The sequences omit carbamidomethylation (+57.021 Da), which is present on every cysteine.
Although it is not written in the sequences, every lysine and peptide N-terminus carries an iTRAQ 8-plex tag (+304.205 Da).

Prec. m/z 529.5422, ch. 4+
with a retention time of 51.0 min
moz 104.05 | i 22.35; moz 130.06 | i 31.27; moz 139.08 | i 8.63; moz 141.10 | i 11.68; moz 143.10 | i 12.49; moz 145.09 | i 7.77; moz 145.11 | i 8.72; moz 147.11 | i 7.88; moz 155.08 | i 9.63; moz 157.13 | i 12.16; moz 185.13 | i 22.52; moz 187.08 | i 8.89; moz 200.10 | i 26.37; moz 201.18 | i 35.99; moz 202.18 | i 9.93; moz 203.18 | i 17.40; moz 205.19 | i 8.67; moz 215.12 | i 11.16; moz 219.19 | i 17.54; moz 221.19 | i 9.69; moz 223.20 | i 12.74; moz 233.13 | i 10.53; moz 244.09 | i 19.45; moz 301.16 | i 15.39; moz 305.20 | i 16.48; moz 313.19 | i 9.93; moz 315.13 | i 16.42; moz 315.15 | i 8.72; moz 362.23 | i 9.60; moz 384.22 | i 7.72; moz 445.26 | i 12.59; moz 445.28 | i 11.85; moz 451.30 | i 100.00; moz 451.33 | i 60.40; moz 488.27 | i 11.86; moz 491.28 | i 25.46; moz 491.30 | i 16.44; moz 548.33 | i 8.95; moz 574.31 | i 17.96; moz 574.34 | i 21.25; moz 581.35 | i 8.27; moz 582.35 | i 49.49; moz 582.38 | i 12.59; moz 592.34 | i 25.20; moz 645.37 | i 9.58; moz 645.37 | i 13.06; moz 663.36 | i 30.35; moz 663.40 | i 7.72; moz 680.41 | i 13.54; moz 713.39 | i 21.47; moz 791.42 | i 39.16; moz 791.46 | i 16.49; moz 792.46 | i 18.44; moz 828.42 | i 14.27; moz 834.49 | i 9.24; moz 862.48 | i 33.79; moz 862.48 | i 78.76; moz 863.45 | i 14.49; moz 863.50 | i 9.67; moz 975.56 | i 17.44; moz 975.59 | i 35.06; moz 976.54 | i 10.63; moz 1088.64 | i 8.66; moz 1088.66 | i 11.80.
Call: WTAQALLAGADMMK (99%)
Precursor mass error: -3.8 ppm
Backbone bonds with an ion: 10 of 13
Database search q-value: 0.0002
From protein: Eukaryotic translation initiation factor 3 subunit D (Ahy_A10g051089, A0A444WYH7)
Neutral mass: 2114.140 Da
Marked peaks:
moz 104.05 | i 22.35 | ion M immonium; moz 130.06 | i 31.27 | ion n/a; moz 139.08 | i 8.63 | ion n/a; moz 141.10 | i 11.68 | ion n/a; moz 143.10 | i 12.49 | ion n/a; moz 145.09 | i 7.77 | ion n/a; moz 145.11 | i 8.72 | ion n/a; moz 147.11 | i 7.88 | ion n/a; moz 155.08 | i 9.63 | ion n/a; moz 157.13 | i 12.16 | ion n/a; moz 185.13 | i 22.52 | ion n/a; moz 187.08 | i 8.89 | ion n/a; moz 200.10 | i 26.37 | ion internal-AGA; moz 201.18 | i 35.99 | ion n/a; moz 202.18 | i 9.93 | ion n/a; moz 203.18 | i 17.40 | ion n/a; moz 205.19 | i 8.67 | ion n/a; moz 215.12 | i 11.16 | ion n/a; moz 219.19 | i 17.54 | ion n/a; moz 221.19 | i 9.69 | ion n/a; moz 223.20 | i 12.74 | ion n/a; moz 233.13 | i 10.53 | ion n/a; moz 244.09 | i 19.45 | ion internal-GAD; moz 301.16 | i 15.39 | ion n/a; moz 305.20 | i 16.48 | ion n/a; moz 313.19 | i 9.93 | ion internal-QAL; moz 315.13 | i 16.42 | ion internal-AGAD; moz 315.15 | i 8.72 | ion n/a; moz 362.23 | i 9.60 | ion n/a; moz 384.22 | i 7.72 | ion internal-AQAL; moz 445.26 | i 12.59 | ion n/a; moz 445.28 | i 11.85 | ion n/a; moz 451.30 | i 100.00 | ion n/a; moz 451.33 | i 60.40 | ion y(1); moz 488.27 | i 11.86 | ion n/a; moz 491.28 | i 25.46 | ion n/a; moz 491.30 | i 16.44 | ion b(1); moz 548.33 | i 8.95 | ion n/a; moz 574.31 | i 17.96 | ion n/a; moz 574.34 | i 21.25 | ion b(2)-H2O; moz 581.35 | i 8.27 | ion n/a; moz 582.35 | i 49.49 | ion y(2); moz 582.38 | i 12.59 | ion n/a; moz 592.34 | i 25.20 | ion b(2); moz 645.37 | i 9.58 | ion b(3)-H2O; moz 645.37 | i 13.06 | ion n/a; moz 663.36 | i 30.35 | ion n/a; moz 663.40 | i 7.72 | ion n/a; moz 680.41 | i 13.54 | ion n/a; moz 713.39 | i 21.47 | ion y(3); moz 791.42 | i 39.16 | ion b(4); moz 791.46 | i 16.49 | ion n/a; moz 792.46 | i 18.44 | ion n/a; moz 828.42 | i 14.27 | ion y(4); moz 834.49 | i 9.24 | ion n/a; moz 862.48 | i 33.79 | ion b(5); moz 862.48 | i 78.76 | ion n/a; moz 863.45 | i 14.49 | ion n/a; moz 863.50 | i 9.67 | ion n/a; moz 975.56 | i 17.44 | ion b(6); moz 975.59 | i 35.06 | ion n/a; moz 976.54 | i 10.63 | ion n/a; moz 1088.64 | i 8.66 | ion b(7); moz 1088.66 | i 11.80 | ion n/a.

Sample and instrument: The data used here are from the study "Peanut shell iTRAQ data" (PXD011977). The sample was taken from Arachis hypogaea. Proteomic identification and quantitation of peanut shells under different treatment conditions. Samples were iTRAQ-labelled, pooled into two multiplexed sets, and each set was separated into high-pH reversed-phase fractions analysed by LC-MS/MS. Sample details: run type: fraction series; material: shell; extract: high-pH reversed-phase peptide fraction; itraq channels: mixed treatment conditions. Proteolysis: trypsin. Instrument: TripleTOF 5600.